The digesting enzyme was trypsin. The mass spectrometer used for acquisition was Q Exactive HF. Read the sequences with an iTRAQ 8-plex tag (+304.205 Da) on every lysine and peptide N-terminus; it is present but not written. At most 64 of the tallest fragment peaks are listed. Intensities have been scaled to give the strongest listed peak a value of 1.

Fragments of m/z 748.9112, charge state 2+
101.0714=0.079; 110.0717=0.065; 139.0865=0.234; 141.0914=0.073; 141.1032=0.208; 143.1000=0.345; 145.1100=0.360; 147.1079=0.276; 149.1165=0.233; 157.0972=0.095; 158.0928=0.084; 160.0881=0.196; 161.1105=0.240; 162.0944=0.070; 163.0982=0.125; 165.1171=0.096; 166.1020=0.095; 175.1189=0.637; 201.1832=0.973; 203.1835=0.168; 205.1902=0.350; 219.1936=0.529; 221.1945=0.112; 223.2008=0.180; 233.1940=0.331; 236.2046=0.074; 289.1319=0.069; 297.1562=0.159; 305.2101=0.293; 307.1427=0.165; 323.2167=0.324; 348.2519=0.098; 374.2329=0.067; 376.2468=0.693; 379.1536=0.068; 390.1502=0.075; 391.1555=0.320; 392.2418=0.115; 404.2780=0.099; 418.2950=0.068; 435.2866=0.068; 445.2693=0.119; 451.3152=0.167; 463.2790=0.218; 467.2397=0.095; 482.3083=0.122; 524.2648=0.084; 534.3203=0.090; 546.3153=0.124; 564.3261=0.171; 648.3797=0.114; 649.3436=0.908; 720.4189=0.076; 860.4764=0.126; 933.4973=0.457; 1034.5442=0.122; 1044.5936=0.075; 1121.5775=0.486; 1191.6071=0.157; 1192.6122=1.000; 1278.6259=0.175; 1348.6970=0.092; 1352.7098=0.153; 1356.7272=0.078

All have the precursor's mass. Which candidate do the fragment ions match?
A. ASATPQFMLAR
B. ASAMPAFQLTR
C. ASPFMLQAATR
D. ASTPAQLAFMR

D
Ion types: b and y; matched: 7 for A, 6 for B, 5 for C and 10 for D.

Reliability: 99%
Ion assignments:
101.07,Imm-Q
158.09,y1-NH3
175.12,y1
289.13,y2-NH3
297.16,int(PAQ)
305.21,cleaved tag
348.25,a1
376.25,b1
435.29,a2
445.27,b2-H2O
463.28,b2
524.26,y4
546.32,b3-H2O
564.33,b3
860.48,b6
933.50,y8
1034.54,y9
1044.59,b8
1121.58,y10